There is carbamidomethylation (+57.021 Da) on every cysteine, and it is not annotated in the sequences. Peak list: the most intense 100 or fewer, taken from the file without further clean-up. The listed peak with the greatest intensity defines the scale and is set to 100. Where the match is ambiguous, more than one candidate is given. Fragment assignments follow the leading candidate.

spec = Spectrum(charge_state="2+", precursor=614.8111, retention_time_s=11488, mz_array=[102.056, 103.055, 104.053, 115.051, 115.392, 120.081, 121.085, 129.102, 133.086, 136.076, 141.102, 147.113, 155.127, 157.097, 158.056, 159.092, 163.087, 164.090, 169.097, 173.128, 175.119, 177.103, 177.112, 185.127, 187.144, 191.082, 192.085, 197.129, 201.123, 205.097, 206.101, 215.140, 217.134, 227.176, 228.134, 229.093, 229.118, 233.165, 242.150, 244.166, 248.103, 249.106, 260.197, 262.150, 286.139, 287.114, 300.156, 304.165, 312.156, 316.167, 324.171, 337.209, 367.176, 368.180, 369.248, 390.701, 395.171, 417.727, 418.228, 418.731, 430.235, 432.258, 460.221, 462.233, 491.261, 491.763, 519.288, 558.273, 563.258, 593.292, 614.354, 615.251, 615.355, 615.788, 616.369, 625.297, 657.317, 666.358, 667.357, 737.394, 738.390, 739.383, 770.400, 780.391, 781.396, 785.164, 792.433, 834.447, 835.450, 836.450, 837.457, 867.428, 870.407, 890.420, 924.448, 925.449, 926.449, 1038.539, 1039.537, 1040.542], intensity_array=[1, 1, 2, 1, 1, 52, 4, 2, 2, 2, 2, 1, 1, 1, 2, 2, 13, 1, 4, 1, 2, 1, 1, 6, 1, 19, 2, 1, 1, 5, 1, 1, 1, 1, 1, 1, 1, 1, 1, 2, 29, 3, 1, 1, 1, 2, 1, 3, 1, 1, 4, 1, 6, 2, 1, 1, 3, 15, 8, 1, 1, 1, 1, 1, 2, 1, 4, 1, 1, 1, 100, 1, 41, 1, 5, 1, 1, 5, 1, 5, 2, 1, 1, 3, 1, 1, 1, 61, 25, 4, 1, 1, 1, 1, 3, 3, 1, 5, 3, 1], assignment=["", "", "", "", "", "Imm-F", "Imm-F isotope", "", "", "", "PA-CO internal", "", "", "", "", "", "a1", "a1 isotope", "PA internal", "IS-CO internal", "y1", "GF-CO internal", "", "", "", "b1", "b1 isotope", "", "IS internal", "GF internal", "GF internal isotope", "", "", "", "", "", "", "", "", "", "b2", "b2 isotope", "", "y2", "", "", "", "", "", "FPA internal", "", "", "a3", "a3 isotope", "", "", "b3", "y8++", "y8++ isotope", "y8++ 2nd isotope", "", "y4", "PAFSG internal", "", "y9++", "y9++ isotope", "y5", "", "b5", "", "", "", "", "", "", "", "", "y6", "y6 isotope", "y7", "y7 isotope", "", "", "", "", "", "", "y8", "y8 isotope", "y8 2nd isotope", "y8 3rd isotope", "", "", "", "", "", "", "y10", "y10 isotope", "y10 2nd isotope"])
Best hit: (carb)-FGFPAFSGISR [99%]
Chemical formula: C58H81N15O15
Calculated mass: 1227.6037 Da
Error: +3.2 ppm
From protein: Biliverdin reductase A (BLVRA, P53004)
Protein positions: 162-172
Protein's organism: Homo sapiens
Measured neutral mass: 1227.608 Da
Order not fixed by the main ion series: G8-I9

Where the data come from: The sample analysed here came from Homo sapiens. Sample details: material: cells; strain: 143B.TK- and its rho0 derivative (mixed); method: SILAC labelling, Q Exactive; silac mix: rho0 cells versus parental 143B.TK- cells. The digesting enzyme was trypsin. Fragmentation technique: HCD.